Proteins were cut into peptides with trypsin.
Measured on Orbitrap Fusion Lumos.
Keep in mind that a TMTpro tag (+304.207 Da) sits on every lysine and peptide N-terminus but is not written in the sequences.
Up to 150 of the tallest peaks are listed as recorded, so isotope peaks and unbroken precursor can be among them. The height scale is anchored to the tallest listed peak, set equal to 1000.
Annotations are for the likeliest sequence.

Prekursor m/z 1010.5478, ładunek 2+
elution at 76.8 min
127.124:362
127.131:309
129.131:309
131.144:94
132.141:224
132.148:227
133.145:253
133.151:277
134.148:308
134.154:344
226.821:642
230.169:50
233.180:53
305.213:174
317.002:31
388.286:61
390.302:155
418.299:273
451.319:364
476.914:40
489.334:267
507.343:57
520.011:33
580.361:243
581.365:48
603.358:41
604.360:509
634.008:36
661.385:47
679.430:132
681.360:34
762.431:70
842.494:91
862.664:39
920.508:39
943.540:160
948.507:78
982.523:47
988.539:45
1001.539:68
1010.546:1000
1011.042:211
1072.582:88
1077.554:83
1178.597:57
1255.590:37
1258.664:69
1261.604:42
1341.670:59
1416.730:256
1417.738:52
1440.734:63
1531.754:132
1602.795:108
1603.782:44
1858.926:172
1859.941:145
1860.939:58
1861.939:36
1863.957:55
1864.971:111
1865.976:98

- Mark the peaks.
  y_1 (451.319), y_2 (580.361), y_3 (679.430), y_4 (842.494), y_5 (943.540), y_6 (1072.582), y_7 (1258.664), y_9 (1416.730), y_10 (1531.754), y_11 (1602.795), b_1 (418.299), b_2 (489.334), b_3 (604.360), b_4 (661.385), b_5 (762.431), b_6 (948.507), b_7 (1077.554), b_8 (1178.597), b_9 (1341.670), b_10 (1440.734), a_1 (390.302), precursor-H2O++ (1001.539), precursor++ (1010.546), whole tag (305.213), reporter (127.124), reporter (127.131), reporter (129.131), reporter (131.144), reporter (132.141), reporter (132.148), reporter (133.145), reporter (133.151), reporter (134.148), reporter (134.154), y_2 isotope (581.365), precursor++ isotope (1011.042), y_9 isotope (1417.738)

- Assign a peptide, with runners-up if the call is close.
  1. LAN[+0.9840]GTWETYVEK	99%

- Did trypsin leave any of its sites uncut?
  None.

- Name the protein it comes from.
  Uncharacterized protein (Bd2932, Q6MJ51), residues 622 to 633.

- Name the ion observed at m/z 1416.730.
  The peak at m/z 1416.730 is assigned to y_9, which represents the last 9 residues (GTWETYVEK), charge 1+.

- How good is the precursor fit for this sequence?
  We calculate m/z 1010.5478, so the error is 0.0 ppm.